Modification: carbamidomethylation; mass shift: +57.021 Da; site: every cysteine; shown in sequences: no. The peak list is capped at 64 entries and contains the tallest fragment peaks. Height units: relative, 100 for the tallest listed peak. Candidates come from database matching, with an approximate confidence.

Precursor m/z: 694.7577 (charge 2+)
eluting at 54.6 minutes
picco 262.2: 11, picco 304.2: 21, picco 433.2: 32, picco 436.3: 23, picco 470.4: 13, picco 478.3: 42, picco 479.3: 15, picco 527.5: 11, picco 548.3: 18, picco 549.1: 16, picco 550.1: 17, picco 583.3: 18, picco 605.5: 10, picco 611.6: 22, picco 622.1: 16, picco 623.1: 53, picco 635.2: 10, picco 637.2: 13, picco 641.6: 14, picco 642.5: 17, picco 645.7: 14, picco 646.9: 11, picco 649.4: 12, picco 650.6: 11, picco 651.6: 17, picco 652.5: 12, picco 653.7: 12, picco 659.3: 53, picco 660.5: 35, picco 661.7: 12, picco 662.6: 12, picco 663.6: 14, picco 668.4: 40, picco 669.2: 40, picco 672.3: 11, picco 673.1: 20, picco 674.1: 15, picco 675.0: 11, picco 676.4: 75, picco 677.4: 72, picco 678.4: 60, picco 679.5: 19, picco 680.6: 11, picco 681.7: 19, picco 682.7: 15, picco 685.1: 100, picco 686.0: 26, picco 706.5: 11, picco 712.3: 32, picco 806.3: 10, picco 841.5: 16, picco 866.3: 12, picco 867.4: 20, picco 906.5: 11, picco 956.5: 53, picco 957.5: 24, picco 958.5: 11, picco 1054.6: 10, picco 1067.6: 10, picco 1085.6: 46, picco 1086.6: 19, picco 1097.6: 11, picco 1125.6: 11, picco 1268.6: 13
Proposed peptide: CE[Methyl]EDEEFTCR - 0.90
Calculated mass: 1387.5020 Da | Bonds covered: 6 of 9 | Protein's organism: Homo sapiens | Neutral mass: 1387.501 Da | Order taken from the database: C1-E2, T8-R10
What each peak is:
304.2: b2
433.2: b3
436.3: y3
548.3: b4
583.3: y4
659.3: b5-H2O
712.3: y5
806.3: b6
841.5: y6
956.5: y7
957.5: y7 iso1
1085.6: y8
1086.6: y8 iso1

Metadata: Sample organism: Homo sapiens. Conditions of this sample: material: carotid atherosclerotic plaque tissue; clinical group: carotid atherosclerosis; method: SDS-PAGE in-gel tryptic digest, label-free LC-MS/MS; fraction: gel band 1. The peptides come from proteins digested with trypsin. Fragmentation | CID. The fragment scans are low resolution (about ±0.5 m/z).